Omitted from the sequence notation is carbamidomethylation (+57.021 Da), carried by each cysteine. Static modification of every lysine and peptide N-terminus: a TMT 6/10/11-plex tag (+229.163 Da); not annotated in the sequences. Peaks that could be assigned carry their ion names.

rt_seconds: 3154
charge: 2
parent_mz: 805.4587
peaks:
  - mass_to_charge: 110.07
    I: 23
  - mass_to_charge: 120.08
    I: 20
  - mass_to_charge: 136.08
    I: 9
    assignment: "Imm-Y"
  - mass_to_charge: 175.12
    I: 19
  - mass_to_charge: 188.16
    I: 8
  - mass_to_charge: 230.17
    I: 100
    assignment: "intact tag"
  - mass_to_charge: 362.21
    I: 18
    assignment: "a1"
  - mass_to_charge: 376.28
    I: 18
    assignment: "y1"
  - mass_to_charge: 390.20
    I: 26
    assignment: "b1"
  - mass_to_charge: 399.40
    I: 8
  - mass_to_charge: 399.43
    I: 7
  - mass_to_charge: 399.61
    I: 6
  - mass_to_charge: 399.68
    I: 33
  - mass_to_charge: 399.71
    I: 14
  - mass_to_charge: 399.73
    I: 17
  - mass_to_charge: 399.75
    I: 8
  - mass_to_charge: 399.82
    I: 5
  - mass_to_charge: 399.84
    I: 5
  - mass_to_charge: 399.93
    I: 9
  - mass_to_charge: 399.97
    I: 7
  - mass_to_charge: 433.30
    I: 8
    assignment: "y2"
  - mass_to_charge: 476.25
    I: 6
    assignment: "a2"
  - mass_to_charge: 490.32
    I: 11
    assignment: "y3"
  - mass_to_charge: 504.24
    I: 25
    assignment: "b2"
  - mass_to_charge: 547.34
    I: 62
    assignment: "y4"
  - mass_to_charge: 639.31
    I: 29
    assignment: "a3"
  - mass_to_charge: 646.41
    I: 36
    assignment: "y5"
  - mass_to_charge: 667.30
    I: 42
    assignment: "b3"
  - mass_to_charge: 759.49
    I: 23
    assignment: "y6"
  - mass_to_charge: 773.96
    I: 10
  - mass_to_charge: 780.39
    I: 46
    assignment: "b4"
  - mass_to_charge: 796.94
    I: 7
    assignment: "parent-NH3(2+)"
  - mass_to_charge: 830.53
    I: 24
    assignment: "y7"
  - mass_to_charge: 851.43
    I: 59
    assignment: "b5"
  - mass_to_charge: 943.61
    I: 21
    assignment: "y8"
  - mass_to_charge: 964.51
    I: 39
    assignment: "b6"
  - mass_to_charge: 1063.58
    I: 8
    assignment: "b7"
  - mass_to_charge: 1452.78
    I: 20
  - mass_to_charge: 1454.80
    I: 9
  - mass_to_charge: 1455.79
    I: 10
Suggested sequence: CNYLALVGGGK, probability 99%
Formula: C66[13C]8H122N16[15N]2O19S | Monoisotopic mass: 1608.9063 Da | Precursor error: -2.2 ppm | Bond coverage: 10 of 10 | Protein match: WD repeat domain phosphoinositide-interacting protein 3 (Wdr45b, Q2MCP5) | Protein positions: 63-73 | Measured neutral mass: 1608.903 Da | Order taken from the database: none

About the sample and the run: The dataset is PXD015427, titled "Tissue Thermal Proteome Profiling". The specimen is from Rattus norvegicus. Thermal proteome profiling is applied to tissues from animals dosed with the histone deacetylase inhibitor panobinostat, and to whole blood, to map proteome-wide thermal stability and organ-specific target and off-target engagement. Samples heated across a temperature range are multiplexed with TMT10 labels, so each run holds several temperature points. Protein digestion was performed with trypsin. Recorded with HCD fragmentation (instrument: Q Exactive).